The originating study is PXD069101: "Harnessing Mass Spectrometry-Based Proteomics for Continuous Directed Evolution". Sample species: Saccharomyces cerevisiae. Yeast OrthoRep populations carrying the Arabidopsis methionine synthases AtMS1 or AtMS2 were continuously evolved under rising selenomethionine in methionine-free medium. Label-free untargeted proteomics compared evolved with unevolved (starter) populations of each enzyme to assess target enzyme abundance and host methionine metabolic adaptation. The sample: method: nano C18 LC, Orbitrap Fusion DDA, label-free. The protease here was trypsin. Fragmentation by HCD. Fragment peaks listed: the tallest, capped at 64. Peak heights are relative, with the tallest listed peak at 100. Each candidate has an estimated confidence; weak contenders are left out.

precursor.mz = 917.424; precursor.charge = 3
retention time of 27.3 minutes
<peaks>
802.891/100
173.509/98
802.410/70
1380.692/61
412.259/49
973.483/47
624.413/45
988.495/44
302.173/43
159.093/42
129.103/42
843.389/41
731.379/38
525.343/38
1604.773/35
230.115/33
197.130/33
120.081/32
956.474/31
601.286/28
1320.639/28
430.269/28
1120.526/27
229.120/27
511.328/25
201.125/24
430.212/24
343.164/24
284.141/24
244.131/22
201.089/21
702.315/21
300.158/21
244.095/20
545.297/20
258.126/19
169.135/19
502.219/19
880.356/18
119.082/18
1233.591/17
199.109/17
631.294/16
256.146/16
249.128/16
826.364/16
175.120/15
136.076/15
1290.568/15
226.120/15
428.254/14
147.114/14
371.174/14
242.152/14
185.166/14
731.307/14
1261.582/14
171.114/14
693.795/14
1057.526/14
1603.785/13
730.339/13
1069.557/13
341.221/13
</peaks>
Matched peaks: 302.173 y3 | 430.269 y4 | 545.297 y5 | 731.379 y6 | 802.410 y7 | 988.495 y8 | 1233.591 y10 | 1261.582 y21^2+ | 229.120 b2 | 1290.568 b11 | 412.259 y4-H2O | 201.125 a2 | 430.212 internal-WDK | 120.081 immonium F | 159.093 immonium W
Call: LDPTNDDDKEFINNMWAWDKPVS [90%]
Modified residues: none | Cleavages seen: 9 of 22 | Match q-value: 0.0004 | Protein match: Elongation factor 1-gamma 1 (CAM1, P29547) | Precursor neutral mass: 2749.250 Da